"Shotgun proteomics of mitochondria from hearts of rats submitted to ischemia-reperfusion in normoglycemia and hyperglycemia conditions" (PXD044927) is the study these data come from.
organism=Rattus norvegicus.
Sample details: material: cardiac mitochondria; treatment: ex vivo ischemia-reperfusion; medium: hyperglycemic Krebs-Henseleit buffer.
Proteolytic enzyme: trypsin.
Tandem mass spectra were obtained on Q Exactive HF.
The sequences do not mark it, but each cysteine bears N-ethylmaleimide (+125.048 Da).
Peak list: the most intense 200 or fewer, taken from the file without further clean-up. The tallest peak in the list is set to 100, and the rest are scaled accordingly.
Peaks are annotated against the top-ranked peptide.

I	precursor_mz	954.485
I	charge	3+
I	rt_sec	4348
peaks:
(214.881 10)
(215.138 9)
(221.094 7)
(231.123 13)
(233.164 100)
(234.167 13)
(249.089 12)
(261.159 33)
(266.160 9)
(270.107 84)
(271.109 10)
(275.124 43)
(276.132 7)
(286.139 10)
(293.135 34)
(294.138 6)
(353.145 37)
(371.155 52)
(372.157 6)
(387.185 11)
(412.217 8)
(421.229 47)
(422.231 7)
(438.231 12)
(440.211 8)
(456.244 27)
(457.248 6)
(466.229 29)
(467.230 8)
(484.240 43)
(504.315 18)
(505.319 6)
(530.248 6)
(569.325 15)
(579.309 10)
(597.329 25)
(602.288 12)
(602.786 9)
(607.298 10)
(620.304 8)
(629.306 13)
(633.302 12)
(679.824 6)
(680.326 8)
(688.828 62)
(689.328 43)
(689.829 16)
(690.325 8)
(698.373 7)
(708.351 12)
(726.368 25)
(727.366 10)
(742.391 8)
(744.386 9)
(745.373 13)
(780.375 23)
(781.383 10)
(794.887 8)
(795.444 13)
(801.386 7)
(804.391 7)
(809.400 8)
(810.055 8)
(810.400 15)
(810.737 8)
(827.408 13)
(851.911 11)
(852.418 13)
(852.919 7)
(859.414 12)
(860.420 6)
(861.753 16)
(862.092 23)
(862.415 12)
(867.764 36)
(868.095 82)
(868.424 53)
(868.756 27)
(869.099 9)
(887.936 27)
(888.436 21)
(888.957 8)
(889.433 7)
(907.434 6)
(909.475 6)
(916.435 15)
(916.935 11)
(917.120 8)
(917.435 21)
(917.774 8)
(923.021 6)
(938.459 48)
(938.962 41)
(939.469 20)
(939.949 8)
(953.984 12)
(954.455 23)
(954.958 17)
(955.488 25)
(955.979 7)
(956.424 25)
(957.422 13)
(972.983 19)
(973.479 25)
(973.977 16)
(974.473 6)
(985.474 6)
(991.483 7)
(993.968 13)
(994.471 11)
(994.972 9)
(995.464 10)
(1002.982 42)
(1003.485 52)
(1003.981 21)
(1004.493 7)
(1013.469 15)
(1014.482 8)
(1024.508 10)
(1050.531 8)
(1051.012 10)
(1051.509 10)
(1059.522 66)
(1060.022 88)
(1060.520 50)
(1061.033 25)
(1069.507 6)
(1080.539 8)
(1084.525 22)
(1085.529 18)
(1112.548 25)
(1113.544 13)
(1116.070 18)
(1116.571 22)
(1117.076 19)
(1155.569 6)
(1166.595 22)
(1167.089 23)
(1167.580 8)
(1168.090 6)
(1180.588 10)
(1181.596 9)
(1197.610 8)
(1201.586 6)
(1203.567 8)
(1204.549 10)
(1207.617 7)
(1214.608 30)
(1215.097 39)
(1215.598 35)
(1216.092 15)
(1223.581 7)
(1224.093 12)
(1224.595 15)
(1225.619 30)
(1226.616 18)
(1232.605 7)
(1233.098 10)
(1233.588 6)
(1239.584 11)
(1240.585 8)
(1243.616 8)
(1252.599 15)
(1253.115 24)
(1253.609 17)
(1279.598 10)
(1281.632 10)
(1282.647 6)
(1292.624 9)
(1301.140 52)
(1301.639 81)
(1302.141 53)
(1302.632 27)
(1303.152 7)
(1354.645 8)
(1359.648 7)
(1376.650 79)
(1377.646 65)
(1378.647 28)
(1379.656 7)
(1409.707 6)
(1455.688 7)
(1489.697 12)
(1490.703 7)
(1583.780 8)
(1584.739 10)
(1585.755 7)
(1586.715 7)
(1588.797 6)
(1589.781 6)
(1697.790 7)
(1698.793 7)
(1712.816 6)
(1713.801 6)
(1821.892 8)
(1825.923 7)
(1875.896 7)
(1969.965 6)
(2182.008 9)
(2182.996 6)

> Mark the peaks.
293.14: y2
421.23: y3
633.30: y5
780.38: y6
1279.60: y10
1376.65: y11
688.83: y11++
745.37: y12++
1588.80: y13
887.94: y15++
1875.90: y16
938.46: y16++
1002.98: y17++
1059.52: y18++
1116.07: y19++
1166.60: y20++
1224.09: y21++
1252.60: y22++
1301.14: y23++
867.76: y23+++
261.16: b2
744.39: b7
275.12: y2-H2O
679.82: y11-H2O++
993.97: y17-H2O++
1051.01: y18-NH3++
1243.62: y22-H2O++
1292.62: y23-NH3++
233.16: a2
215.14: int. TI
266.16: int. KH
270.11: int. PGD
286.14: int. GEV
371.16: int. PGDT
387.19: int. GDTI
484.24: int. PGDTI
234.17: a2 isotope
271.11: int. PGD isotope
294.14: y2 isotope
372.16: int. PGDT isotope
422.23: y3 isotope
680.33: y11-H2O++ isotope
689.33: y11++ isotope
689.83: y11++ 2nd isotope
690.33: y11++ 3rd isotope
781.38: y6 isotope
868.10: y23+++ isotope
868.42: y23+++ 2nd isotope
868.76: y23+++ 3rd isotope
888.44: y15++ isotope
938.96: y16++ isotope
939.47: y16++ 2nd isotope
994.47: y17-H2O++ isotope
994.97: y17-H2O++ 2nd isotope
1003.49: y17++ isotope
1003.98: y17++ 2nd isotope
1051.51: y18-NH3++ isotope
1060.02: y18++ isotope
1060.52: y18++ 2nd isotope
1116.57: y19++ isotope
1117.08: y19++ 2nd isotope
1167.09: y20++ isotope
1167.58: y20++ 2nd isotope
1168.09: y20++ 3rd isotope
1224.60: y21++ isotope
1301.64: y23++ isotope
1302.14: y23++ 2nd isotope
1302.63: y23++ 3rd isotope
1377.65: y11 isotope
1378.65: y11 2nd isotope
1379.66: y11 3rd isotope

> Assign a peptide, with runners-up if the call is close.
IFPGDTILETGEVIPPMRDFPDKHH, probability 99%